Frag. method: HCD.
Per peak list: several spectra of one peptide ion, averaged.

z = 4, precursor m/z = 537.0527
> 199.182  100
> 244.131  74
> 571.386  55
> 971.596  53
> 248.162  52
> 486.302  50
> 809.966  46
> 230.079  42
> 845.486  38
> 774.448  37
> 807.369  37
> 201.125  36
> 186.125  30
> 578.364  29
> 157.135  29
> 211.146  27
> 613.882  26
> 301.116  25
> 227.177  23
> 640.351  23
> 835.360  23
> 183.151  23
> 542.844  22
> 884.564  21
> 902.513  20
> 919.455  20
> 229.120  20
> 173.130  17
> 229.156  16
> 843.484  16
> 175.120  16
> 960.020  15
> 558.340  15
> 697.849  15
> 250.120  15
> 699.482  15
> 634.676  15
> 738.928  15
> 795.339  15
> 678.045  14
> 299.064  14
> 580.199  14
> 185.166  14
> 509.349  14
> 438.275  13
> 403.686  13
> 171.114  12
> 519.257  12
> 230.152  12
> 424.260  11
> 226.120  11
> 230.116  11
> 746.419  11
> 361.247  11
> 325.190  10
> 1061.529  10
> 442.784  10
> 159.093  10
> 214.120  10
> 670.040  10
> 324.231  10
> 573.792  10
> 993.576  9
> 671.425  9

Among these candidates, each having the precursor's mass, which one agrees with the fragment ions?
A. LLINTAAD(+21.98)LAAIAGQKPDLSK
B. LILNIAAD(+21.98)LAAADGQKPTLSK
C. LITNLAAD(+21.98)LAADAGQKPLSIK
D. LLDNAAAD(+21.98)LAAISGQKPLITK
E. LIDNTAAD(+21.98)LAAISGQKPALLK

LLDNAAAD(+21.98)LAAISGQKPLITK (D).

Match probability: 0.99
Ion assignments: 248.162 y2, 361.247 y3, 571.386 y5, 699.482 y6, 884.564 y8, 442.784 y8++, 971.596 y9, 486.302 y9++, 542.844 y10++, 578.364 y11++, 613.882 y12++, 738.928 y14++, 774.448 y15++, 809.966 y16++, 845.486 y17++, 902.513 y18++, 960.020 y19++, 640.351 y19+++, 678.045 y20+++, 227.177 b2, 919.455 b9, 1061.529 b11, 230.152 y2-H2O, 229.156 y4-NH3++, 199.182 a2, 173.130 internal-IS-CO, 183.151 internal-PL-CO, 201.125 internal-IS, 211.146 internal-PL, 214.120 internal-AAA, 229.120 internal-LD, 230.079 internal-DN, 301.116 internal-DNA, 324.231 internal-PLI